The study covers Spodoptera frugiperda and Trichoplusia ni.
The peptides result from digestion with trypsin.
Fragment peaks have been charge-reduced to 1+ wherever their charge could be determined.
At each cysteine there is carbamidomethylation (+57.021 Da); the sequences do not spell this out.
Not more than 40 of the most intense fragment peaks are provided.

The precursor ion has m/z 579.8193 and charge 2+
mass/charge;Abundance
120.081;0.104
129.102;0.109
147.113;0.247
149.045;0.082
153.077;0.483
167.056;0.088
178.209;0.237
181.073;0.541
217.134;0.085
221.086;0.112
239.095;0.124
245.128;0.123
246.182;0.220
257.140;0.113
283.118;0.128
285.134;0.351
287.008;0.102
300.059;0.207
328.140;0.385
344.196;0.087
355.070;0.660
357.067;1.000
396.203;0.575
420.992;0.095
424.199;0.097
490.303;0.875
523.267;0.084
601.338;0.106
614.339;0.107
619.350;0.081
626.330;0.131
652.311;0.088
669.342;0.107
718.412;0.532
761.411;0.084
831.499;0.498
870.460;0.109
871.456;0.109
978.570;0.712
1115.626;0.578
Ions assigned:
- 147.11: y1+
- 246.18: y2+
- 490.30: y4+
- 619.35: y5+
- 718.41: y6+
- 831.50: y7+
- 978.57: y8+
- 181.07: b1+
- 328.14: b2+
- 669.34: b5+
- 129.10: y1-H2O+
- 601.34: y5-H2O+
- 153.08: a1+
- 217.13: PF-CO internal
- 245.13: PF internal
- 344.20: PFV internal
- 120.08: imm(F)
Best hit: [+43.0058]-HFIVEPFVK
Confidence in the match: strong
Mods: carbamylation on the N-terminus
Elemental formula: C57H83N13O13
Calculated monoisotopic mass: 1157.6233 Da
Mass error: +0.6 ppm
Intensity explained: 50%
Bond coverage: 7 of 8
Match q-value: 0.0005
Measured neutral mass: 1157.624 Da
Residues the ladder does not order: P6-F7